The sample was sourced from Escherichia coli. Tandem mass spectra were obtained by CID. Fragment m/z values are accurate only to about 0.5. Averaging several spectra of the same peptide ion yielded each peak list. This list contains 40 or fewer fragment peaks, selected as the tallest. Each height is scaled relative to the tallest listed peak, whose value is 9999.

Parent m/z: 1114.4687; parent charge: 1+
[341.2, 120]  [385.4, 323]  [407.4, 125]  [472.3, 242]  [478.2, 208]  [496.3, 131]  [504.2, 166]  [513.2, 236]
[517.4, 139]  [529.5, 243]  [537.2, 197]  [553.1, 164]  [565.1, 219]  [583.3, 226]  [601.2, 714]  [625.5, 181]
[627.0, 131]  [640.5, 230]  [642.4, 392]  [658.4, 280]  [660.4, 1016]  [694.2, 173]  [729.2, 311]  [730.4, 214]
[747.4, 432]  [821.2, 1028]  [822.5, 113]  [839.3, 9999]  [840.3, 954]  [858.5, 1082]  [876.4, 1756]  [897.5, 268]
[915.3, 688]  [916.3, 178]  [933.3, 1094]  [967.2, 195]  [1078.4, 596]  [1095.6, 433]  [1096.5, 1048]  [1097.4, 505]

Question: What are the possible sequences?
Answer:
- FQPDTASEGY [confident]

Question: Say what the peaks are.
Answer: 642.4 b_6-H2O, 660.4 b_6, 821.2 y_8-H2O, 839.3 y_8, 840.3 y_8 iso1, 858.5 b_8-H2O, 876.4 b_8, 933.3 b_9, 1096.5 parent-H2O

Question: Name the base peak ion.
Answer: Peak m/z 839.3 -> y_8: the last 8 residues (PDTASEGY), charge 1+.

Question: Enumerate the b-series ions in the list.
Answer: b6, b8 and b9.